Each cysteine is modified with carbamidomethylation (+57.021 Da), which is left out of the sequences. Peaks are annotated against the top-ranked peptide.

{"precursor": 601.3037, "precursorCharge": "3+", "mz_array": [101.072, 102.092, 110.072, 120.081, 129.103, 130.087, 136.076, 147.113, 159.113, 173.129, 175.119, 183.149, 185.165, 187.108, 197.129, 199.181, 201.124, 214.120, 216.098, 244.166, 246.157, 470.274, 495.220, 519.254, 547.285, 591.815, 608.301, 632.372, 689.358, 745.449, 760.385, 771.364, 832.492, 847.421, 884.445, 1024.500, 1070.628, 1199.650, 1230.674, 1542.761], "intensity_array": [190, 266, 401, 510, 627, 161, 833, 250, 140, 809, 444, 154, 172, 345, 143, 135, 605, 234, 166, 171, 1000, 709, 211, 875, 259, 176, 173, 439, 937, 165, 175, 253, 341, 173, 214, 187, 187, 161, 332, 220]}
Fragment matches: 175.119 y(1); 246.157 y(2); 519.254 y(5); 689.358 y(7); 760.385 y(8); 847.421 y(9); 495.220 b(4); 608.301 b(5); 771.364 b(6); 884.445 b(7); 1024.500 b(9)-H2O; 201.124 a(2); 216.098 int(SAG); 110.072 imm H; 136.076 imm Y
Peptide candidates: {"LDEHIYLASAGLSADAR": "high"}
Mods: none; Elemental formula: C78H124N22O27; Calculated mass: 1800.9006 Da; Measured neutral mass: 1800.889 Da; Order taken from the database: L1-H4, G11-L12, S13-D15

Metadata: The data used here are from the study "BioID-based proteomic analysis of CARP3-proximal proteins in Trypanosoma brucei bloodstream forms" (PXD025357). Material from Trypanosoma brucei was analysed. Conditions of this sample: material: cells; time: bloodstream form. Digest: trypsin. The mass spectrometer was Q Exactive. Fragment m/z values are singly charged equivalents where a charge could be assigned, and as recorded otherwise.